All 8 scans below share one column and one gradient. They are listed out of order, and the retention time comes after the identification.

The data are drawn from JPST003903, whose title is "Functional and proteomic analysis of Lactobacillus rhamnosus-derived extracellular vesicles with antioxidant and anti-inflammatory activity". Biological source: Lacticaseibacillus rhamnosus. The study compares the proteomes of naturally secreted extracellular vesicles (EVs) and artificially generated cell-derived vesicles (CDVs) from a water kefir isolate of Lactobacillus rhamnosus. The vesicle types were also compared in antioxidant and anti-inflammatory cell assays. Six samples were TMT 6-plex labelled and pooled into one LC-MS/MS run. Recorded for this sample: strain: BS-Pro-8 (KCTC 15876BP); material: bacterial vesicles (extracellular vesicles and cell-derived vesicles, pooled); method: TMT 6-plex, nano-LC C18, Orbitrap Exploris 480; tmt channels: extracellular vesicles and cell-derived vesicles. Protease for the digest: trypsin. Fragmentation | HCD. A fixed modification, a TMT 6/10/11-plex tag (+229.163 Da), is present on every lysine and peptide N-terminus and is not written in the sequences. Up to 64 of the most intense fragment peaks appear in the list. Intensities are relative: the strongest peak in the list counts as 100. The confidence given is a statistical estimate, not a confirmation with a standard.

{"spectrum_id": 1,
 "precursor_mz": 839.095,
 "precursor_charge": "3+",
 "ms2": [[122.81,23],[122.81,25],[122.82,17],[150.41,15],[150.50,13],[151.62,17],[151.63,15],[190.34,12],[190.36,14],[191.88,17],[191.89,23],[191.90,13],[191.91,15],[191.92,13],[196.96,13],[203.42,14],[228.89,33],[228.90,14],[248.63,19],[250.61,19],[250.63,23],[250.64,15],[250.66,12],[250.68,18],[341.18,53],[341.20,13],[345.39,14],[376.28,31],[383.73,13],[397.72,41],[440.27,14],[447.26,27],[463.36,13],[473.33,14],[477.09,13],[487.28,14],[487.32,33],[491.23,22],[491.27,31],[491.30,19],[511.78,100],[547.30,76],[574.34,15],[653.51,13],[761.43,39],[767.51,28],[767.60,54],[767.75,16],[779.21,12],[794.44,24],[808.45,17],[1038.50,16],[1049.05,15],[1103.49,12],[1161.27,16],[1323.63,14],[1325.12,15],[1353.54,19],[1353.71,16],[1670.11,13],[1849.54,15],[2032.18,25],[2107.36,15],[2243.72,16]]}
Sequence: AHNELVEAVADVDDGIM[Oxidation]DK (confident)
Labelled peaks: 511.78 [b(7)^2+]; 547.30 [b(8)^2+]; 341.18 [b(4)^2+]; 397.72 [b(5)^2+]; 376.28 [y(1)]; 447.26 [b(6)^2+]; 794.44 [b(5)]; 491.30 [y(2)]; 808.45 [y(5)]; 1038.50 [y(7)]; 574.34 [y(3)-CH4SO]; 1323.63 [y(10)]
tR = 138.0 min

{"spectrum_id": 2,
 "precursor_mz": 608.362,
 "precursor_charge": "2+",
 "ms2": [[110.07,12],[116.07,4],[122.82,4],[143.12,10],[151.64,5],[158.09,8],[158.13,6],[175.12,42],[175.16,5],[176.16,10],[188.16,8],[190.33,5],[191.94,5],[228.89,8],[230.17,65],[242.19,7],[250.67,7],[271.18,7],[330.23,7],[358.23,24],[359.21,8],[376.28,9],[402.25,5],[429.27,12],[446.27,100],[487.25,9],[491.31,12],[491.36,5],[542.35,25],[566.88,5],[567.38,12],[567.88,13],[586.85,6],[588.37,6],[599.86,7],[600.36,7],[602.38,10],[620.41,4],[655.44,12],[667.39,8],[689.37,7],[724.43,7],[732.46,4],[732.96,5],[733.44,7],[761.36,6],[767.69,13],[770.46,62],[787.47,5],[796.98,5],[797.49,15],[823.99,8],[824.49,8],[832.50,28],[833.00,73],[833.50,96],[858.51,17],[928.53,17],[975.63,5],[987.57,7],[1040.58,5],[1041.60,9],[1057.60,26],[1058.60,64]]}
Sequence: QALLDTGLR (fairly confident)
Labelled peaks: 446.27 [y(4)]; 230.17 [cleaved tag]; 770.46 [b(5)]; 175.12 [y(1)]; 542.35 [b(3)]; 358.23 [b(1)]; 928.53 [b(7)]; 858.51 [y(8)]; 655.44 [b(4)]; 429.27 [b(2)]; 158.09 [y(1)-NH3]; 600.36 [precursor-NH3^2+ isotope]; 271.18 [y(2)-NH3]; 599.86 [precursor-NH3^2+]; 330.23 [a(1)]; 787.47 [y(7)]
tR = 86.6 min

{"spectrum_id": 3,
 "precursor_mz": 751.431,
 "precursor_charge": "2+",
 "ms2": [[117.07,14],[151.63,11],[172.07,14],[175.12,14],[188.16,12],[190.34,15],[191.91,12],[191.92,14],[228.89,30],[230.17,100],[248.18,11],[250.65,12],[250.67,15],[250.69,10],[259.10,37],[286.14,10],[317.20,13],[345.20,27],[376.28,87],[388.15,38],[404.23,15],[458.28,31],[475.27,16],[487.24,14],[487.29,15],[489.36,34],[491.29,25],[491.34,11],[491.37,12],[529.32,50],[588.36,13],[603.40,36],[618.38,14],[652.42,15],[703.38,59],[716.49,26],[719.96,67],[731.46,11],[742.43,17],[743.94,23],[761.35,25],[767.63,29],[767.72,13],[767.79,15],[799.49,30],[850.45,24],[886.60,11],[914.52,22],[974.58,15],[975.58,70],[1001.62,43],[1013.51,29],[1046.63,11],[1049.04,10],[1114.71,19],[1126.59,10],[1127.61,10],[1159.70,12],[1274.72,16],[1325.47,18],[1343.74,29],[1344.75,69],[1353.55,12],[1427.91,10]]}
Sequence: SSAIDFYIK (fairly confident)
Labelled peaks: 230.17 [cleaved tag]; 376.28 [y(1)]; 703.38 [b(5)]; 489.36 [y(2)]; 799.49 [y(4)]; 1013.51 [b(7)]; 850.45 [b(6)]; 914.52 [y(5)]; 742.43 [precursor-H2O^2+]; 475.27 [b(3)]; 652.42 [y(3)]; 404.23 [b(2)]; 588.36 [b(4)]; 317.20 [b(1)]; 1126.59 [b(8)]
tR = 117.7 min

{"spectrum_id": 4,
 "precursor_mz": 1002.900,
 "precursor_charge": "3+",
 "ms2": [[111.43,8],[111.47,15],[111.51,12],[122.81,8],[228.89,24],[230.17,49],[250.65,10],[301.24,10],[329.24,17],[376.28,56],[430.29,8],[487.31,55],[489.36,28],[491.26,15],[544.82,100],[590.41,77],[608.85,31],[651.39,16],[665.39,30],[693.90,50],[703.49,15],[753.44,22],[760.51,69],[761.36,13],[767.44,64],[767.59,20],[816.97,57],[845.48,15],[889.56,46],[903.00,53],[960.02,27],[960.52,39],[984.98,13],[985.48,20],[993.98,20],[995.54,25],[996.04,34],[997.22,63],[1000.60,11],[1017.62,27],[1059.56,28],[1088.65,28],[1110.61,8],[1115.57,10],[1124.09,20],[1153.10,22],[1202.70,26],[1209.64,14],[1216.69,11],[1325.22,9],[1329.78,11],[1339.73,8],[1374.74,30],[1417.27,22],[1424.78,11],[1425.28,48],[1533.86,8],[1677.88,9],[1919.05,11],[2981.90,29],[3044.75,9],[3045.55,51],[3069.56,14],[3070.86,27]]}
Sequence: VTAKDDQLGFVGDNAQEGITLK (confident)
Labelled peaks: 544.82 [b(6)^2+]; 590.41 [y(3)]; 760.51 [y(5)]; 767.44 [b(10)^2+]; 997.22 [precursor-NH3^3+]; 816.97 [b(11)^2+]; 376.28 [y(1)]; 487.31 [b(5)^2+]; 903.00 [b(13)^2+]; 693.90 [b(9)^2+]; 230.17 [cleaved tag]; 889.56 [y(6)]; 960.52 [b(14)^2+ isotope]; 996.04 [b(15)^2+ isotope]; 608.85 [b(7)^2+]; 665.39 [b(8)^2+]; 1374.74 [y(11)]; 1088.65 [b(6)]; 1059.56 [b(16)^2+]; 489.36 [y(2)]; 1017.62 [y(7)]; 960.02 [b(14)^2+]; 1202.70 [y(9)]; 995.54 [b(15)^2+]; 1124.09 [b(17)^2+]; 329.24 [b(1)]; 845.48 [b(12)^2+]; 703.49 [y(4)]; 1000.60 [y(7)-NH3]; 1329.78 [b(8)]; 1216.69 [b(7)]; 1919.05 [b(14)]; 1115.57 [b(17)-NH3^2+]; 301.24 [a(1)]; 1677.88 [y(14)]; 1533.86 [b(10)]; 1339.73 [y(21)^2+]; 430.29 [b(2)]
tR = 124.1 min

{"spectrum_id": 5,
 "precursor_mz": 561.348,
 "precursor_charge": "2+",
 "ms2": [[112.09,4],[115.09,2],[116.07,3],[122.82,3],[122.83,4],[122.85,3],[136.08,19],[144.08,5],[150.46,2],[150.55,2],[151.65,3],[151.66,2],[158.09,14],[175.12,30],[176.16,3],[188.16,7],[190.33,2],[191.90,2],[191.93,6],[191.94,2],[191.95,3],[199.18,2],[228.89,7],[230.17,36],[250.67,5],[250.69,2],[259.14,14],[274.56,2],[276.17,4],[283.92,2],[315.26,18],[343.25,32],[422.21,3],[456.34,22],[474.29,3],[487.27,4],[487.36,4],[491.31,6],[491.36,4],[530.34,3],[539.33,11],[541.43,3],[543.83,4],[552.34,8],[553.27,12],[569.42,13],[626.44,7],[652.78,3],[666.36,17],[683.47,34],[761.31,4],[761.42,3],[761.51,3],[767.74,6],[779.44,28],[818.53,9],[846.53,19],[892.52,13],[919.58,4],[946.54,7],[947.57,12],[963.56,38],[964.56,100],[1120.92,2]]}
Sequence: LLLGGYTR (confident)
Labelled peaks: 230.17 [cleaved tag]; 683.47 [b(5)]; 343.25 [b(1)]; 175.12 [y(1)]; 779.44 [y(7)]; 456.34 [b(2)]; 846.53 [b(6)]; 136.08 [imm. Y]; 315.26 [a(1)]; 666.36 [y(6)]; 259.14 [y(2)-NH3]; 158.09 [y(1)-NH3]; 569.42 [b(3)]; 553.27 [y(5)]; 818.53 [a(6)]; 552.34 [precursor-H2O^2+]; 626.44 [b(4)]; 276.17 [y(2)]; 112.09 [imm. R-NH3]; 761.42 [y(7)-H2O]; 422.21 [y(3)-NH3]; 541.43 [a(3)]
tR = 101.1 min

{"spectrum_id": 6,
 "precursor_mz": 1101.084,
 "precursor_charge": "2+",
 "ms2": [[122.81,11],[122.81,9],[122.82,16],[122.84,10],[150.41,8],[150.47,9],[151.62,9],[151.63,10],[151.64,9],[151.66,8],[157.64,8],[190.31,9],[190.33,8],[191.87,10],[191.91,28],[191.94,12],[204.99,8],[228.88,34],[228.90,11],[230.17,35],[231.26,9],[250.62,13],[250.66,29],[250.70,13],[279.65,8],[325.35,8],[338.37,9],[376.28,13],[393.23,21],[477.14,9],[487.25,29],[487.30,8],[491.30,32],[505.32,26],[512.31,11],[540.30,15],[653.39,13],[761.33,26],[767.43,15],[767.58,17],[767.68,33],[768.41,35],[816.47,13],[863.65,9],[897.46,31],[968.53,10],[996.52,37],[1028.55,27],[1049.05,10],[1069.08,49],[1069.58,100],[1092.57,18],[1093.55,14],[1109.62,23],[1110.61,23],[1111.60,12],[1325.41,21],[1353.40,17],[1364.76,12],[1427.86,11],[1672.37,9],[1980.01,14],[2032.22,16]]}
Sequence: YFLDEVLPDM[Oxidation]LDEK (confident)
Labelled peaks: 1069.58 [precursor-CH4SO^2+ isotope]; 1069.08 [precursor-CH4SO^2+]; 996.52 [b(6)]; 768.41 [b(4)]; 230.17 [cleaved tag]; 897.46 [b(5)]; 1028.55 [y(7)-CH4SO]; 505.32 [y(2)]; 1110.61 [b(7) isotope]; 1109.62 [b(7)]; 393.23 [b(1)]; 1092.57 [precursor-NH3^2+]; 540.30 [b(2)]; 653.39 [b(3)]; 816.47 [y(5)-CH4SO]; 376.28 [y(1)]; 512.31 [a(2)]; 968.53 [a(6)]
tR = 146.0 min

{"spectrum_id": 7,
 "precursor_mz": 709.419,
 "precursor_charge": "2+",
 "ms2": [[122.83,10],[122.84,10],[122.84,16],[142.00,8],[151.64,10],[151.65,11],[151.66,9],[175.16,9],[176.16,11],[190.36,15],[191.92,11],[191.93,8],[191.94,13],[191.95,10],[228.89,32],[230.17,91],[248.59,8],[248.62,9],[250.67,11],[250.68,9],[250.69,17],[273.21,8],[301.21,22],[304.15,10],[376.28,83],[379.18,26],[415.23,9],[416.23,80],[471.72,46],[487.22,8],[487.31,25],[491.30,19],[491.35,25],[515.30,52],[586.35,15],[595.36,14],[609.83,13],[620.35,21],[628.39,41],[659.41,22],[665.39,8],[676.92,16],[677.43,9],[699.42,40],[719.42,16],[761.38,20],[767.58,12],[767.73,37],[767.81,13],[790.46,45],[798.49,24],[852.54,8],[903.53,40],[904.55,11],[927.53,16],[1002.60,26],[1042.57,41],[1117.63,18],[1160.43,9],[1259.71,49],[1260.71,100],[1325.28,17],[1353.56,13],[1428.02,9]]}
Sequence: ADVLAVEDK (confident)
Labelled peaks: 230.17 [cleaved tag]; 376.28 [y(1)]; 416.23 [b(2)]; 515.30 [b(3)]; 790.46 [y(5)]; 1042.57 [b(8)]; 628.39 [b(4)]; 699.42 [b(5)]; 903.53 [y(6)]; 1002.60 [y(7)]; 487.31 [a(3)]; 798.49 [b(6)]; 301.21 [b(1)]; 620.35 [y(3)]; 491.30 [y(2)]; 1117.63 [y(8)]; 719.42 [y(4)]; 927.53 [b(7)]; 273.21 [a(1)]
tR = 93.2 min

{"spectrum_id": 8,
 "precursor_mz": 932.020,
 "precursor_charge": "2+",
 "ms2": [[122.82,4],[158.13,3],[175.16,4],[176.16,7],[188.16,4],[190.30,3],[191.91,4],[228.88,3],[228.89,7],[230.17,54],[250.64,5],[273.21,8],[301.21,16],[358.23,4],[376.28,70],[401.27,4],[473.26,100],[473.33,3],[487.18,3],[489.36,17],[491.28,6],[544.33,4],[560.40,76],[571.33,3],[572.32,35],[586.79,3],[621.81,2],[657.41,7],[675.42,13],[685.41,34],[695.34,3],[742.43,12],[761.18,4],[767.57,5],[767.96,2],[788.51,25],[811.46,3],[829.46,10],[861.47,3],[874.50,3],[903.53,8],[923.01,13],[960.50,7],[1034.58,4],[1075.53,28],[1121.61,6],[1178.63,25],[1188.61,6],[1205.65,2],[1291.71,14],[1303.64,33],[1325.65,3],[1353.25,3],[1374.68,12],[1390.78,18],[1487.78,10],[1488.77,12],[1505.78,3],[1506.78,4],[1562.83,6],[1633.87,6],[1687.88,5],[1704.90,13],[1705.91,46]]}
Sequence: AGDVIGSMDLDAIK (confident)
Labelled peaks: 473.26 [b(3)]; 560.40 [y(3)]; 376.28 [y(1)]; 230.17 [cleaved tag]; 572.32 [b(4)]; 685.41 [b(5)]; 1303.64 [b(11)]; 1075.53 [b(9)]; 788.51 [y(5)]; 1178.63 [y(9)]; 1390.78 [y(11)]; 489.36 [y(2)]; 301.21 [b(1)]; 1291.71 [y(10)]; 923.01 [precursor-H2O^2+]; 675.42 [y(4)]; 742.43 [b(6)]; 1374.68 [b(12)]; 1488.77 [y(12)-NH3]; 829.46 [b(7)]; 273.21 [a(1)]; 903.53 [y(6)]; 657.41 [y(4)-H2O]; 960.50 [b(8)]; 1188.61 [b(10)]; 1121.61 [y(8)]; 1562.83 [y(13)]; 358.23 [b(2)]; 1034.58 [y(7)]; 544.33 [a(4)]; 811.46 [b(7)-H2O]
tR = 133.4 min